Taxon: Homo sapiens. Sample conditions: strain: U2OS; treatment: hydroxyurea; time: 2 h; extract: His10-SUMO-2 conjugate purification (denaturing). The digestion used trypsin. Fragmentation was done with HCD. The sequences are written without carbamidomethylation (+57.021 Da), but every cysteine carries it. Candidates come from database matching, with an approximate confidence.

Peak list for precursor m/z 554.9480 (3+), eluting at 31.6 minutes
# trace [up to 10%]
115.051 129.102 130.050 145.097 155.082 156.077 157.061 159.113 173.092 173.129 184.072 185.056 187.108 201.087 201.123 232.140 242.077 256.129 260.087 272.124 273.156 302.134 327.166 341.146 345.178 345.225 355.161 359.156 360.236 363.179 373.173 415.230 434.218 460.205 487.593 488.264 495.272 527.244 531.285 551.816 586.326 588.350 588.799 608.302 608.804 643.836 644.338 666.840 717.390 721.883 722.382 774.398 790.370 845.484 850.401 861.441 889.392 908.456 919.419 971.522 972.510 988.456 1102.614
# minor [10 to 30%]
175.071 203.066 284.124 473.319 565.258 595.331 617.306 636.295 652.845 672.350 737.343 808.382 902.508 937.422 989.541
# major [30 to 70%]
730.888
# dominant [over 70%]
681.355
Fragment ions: y3 = 360.236, y4 = 473.319, y5 = 588.350, y6 = 717.390, y7 = 845.484, y8 = 902.508, y9 = 989.541, y9^2 = 495.272, y10 = 1102.614, y10^2 = 551.816, y11^2 = 595.331, y12^2 = 652.845, y13^2 = 681.355, y14^2 = 730.888, y14^3 = 487.593, y15^2 = 774.398, b2 = 203.066, b3 = 302.134, b4 = 359.156, y1-H2O = 129.102, y9-H2O = 971.522, y9-NH3 = 972.510, y11-H2O^2 = 586.326, y12-H2O^2 = 643.836, y12-NH3^2 = 644.338, y13-H2O^2 = 672.350, y14-H2O^2 = 721.883, y14-NH3^2 = 722.382, b2-H2O = 185.056, b3-H2O = 284.124, b4-H2O = 341.146, a2 = 175.071, int. SV-CO = 159.113, int. SL-CO = 173.129, int. SV = 187.108, int. SL = 201.123, int. GDS-H2O = 242.077, int. GDS = 260.087, int. VGD = 272.124, int. SGK = 273.156, int. SLSG = 345.178, int. KED-H2O = 355.161, int. KED = 373.173
ID: DSVGDSLSGKEDLGRK - confident
Formula: C67H115N21O28
Theoretical neutral mass: 1661.8220 Da
Precursor mass error: +0.1 ppm
Share of listed intensity explained: 65%
Backbone bonds with an ion: 13 of 15
Protein match: MAX gene-associated protein (MGA, Q8IWI9)
Location: 571-586
Taxon: Homo sapiens
Stretches of unproven order: G14-K16